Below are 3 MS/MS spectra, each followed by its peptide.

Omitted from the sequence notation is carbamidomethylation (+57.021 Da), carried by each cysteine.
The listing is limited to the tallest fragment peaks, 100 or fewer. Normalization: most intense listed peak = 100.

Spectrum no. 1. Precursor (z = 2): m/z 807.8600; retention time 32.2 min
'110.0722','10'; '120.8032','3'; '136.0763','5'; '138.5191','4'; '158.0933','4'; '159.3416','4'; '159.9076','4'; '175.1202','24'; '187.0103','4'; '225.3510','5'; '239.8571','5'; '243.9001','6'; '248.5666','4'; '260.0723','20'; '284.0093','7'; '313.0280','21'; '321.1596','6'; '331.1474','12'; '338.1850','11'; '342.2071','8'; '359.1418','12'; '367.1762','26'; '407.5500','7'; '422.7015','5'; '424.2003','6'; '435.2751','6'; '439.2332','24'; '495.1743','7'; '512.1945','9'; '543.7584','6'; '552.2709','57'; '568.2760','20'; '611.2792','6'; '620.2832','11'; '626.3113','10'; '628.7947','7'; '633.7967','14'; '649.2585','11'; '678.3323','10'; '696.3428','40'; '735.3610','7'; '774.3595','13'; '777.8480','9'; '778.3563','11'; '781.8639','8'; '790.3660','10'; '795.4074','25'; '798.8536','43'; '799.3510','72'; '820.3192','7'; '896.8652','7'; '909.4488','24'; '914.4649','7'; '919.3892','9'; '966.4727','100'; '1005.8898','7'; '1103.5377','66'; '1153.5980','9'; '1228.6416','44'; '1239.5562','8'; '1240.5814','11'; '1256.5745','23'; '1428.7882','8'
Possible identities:
#1 CN[Deamidated]VHHGNVQETYR (0.90)
PTMs: deamidation on N2; Error: +3.1 ppm; Bond coverage: 10 of 12; Source protein: G protein-activated inward rectifier potassium channel 4 (KCNJ5, P48544); Location: 60-72; Order not fixed by the main ion series: C1-V3
Labelled peaks: {"110.07": "imm. H", "136.08": "imm. Y", "158.09": "y1-NH3", "175.12": "y1", "321.16": "y2-NH3", "338.19": "y2", "439.23": "y3", "495.17": "b4-NH3", "512.19": "b4", "543.76": "y9-NH3^2", "552.27": "y9^2", "568.28": "y4", "649.26": "b5", "678.33": "y5-H2O", "696.34": "y5", "795.41": "y6", "798.85": "precursor-H2O^2", "799.35": "precursor-NH3^2", "820.32": "b7", "909.45": "y7", "919.39": "b8", "966.47": "y8", "1103.54": "y9", "1240.58": "y10"}

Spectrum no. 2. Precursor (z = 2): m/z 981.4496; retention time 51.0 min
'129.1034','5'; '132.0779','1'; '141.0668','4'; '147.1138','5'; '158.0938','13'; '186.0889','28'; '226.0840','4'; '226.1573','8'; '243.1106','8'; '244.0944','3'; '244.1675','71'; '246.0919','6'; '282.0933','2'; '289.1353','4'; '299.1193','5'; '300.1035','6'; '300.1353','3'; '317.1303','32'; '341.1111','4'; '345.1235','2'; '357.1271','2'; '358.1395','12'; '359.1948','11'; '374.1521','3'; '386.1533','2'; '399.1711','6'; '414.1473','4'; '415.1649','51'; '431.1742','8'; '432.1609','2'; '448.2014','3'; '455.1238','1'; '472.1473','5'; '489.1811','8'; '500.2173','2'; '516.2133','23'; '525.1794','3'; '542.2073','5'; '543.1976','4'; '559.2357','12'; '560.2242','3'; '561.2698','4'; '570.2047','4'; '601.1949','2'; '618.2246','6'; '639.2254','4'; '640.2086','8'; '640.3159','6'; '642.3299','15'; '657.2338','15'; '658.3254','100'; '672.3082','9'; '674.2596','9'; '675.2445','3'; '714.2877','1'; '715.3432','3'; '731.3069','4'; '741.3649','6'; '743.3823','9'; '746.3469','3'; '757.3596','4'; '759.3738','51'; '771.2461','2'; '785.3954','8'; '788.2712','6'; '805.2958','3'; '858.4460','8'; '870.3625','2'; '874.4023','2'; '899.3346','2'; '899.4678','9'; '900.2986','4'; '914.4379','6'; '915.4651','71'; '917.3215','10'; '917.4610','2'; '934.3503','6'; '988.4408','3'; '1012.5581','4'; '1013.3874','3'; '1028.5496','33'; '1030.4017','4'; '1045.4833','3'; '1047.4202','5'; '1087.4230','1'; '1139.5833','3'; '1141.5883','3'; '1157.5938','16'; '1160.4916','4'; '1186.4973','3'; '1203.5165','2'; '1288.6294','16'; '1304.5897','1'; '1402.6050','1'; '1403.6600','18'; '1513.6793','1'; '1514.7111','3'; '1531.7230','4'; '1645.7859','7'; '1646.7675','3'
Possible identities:
#1 NAMNQDMEIGVTPW[Oxidation]DPK (0.98)
PTMs: oxidation on W14; Error: +9.6 ppm; Bond coverage: 15 of 16; Source protein: G protein-activated inward rectifier potassium channel 4 (KCNJ5, P48544); Location: 7-23; Order not fixed by the main ion series: N1-A2
Labelled peaks: {"129.10": "y1-H2O", "147.11": "y1", "158.09": "a2", "186.09": "b2", "226.16": "y2-H2O", "243.11": "int. NQ", "244.09": "int. QD", "244.17": "y2", "246.09": "int. MN", "289.14": "a3", "299.12": "b3-H2O", "300.10": "b3-NH3", "300.14": "int. PW[Oxidation]", "317.13": "b3", "358.14": "int. NQD", "359.19": "y3", "374.15": "int. MNQ", "414.15": "b4-NH3", "415.16": "int. PW[Oxidation]D", "431.17": "b4", "489.18": "int. MNQD", "516.21": "int. TPW[Oxidation]D", "542.21": "b5-NH3", "559.24": "b5", "561.27": "y4", "640.32": "y5-H2O", "657.23": "b6-NH3", "658.33": "y5", "674.26": "b6", "741.36": "y6-H2O", "757.36": "y13-H2O^2", "759.37": "y6", "788.27": "b7-NH3", "805.30": "b7", "858.45": "y7", "915.47": "y8", "917.32": "b8-NH3", "934.35": "b8", "1028.55": "y9", "1030.40": "b9-NH3", "1087.42": "b10-NH3", "1139.58": "y10-H2O", "1157.59": "y10", "1186.50": "b11-NH3", "1203.52": "b11", "1288.63": "y11", "1403.66": "y12", "1531.72": "y13"}

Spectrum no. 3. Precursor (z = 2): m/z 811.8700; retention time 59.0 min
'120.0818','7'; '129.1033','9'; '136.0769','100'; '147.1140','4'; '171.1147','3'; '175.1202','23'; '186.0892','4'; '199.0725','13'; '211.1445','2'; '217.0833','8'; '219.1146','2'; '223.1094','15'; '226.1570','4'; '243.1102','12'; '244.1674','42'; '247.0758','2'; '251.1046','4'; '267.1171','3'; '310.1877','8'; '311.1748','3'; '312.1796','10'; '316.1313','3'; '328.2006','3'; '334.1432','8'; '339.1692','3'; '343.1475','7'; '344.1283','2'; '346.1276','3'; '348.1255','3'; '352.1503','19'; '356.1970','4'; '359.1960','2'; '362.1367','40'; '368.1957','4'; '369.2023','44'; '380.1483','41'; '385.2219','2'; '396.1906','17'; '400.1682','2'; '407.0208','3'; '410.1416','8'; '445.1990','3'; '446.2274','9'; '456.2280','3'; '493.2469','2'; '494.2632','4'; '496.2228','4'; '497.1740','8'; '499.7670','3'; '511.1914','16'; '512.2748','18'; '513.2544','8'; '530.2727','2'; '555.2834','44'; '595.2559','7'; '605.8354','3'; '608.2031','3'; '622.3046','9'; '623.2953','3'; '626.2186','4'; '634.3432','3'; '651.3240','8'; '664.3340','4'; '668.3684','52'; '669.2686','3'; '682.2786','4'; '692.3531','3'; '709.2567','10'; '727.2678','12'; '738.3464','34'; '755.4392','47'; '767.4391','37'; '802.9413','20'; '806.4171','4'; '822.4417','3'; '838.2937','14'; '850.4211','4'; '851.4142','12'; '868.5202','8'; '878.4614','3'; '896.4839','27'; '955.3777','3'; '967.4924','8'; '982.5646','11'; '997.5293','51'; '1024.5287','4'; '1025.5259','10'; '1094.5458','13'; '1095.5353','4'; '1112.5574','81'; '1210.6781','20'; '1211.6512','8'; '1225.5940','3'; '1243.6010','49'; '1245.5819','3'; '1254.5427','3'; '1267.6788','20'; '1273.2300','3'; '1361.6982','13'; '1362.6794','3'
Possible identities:
#1 [Acetyl]-SSYMDTEVLWGHR (0.90)
PTMs: acetylation on the N-terminus; Error: +3.7 ppm; Bond coverage: 11 of 12; Source protein: G protein-activated inward rectifier potassium channel 4 (KCNJ5, P48544); Location: 320-332; Order not fixed by the main ion series: S1-S2
Labelled peaks: {"136.08": "imm. Y", "175.12": "y1", "199.07": "b2-H2O", "217.08": "b2", "223.11": "int. SY-CO", "247.08": "int. MD", "251.10": "int. SY", "312.18": "y2", "346.13": "int. DTE", "348.13": "int. MDT", "352.15": "a3", "362.14": "b3-H2O", "369.20": "y3", "380.15": "b3", "410.14": "int. YMD", "445.20": "int. DTEV", "497.17": "int. SYMD", "511.19": "b4", "555.28": "y4", "608.20": "b5-H2O", "622.30": "y10^2", "626.22": "b5", "668.37": "y5", "709.26": "b6-H2O", "727.27": "b6", "738.35": "y12-H2O^2", "767.44": "y6", "838.29": "b7-H2O", "878.46": "y7-H2O", "896.48": "y7", "955.38": "b8", "997.53": "y8", "1094.55": "y9-H2O", "1095.54": "y9-NH3", "1112.56": "y9", "1225.59": "y10-H2O", "1243.60": "y10", "1254.54": "b10"}

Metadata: The sample is from Homo sapiens. The enzyme used for digestion was trypsin. Method used for fragmentation: HCD.